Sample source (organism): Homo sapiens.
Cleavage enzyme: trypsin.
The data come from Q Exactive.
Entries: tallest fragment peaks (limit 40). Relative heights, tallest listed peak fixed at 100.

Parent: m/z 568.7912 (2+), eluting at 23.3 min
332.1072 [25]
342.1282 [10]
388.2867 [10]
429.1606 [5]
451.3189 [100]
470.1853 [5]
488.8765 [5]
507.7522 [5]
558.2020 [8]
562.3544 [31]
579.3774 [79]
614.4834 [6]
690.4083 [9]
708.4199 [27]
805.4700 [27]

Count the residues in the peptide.
Residue count: 7.

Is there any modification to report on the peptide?
Yes. Mods: a TMTpro tag on K7.

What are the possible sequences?
TDDPEQK(+304.21) [fairly confident, 95%]

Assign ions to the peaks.
ion	m/z
y1	451.3189
y2	579.3774
y3	708.4199
y4	805.4700
b3	332.1072
b4	429.1606
b5	558.2020
y2-NH3	562.3544
y3-H2O	690.4083
int. DPE	342.1282
int. DPEQ	470.1853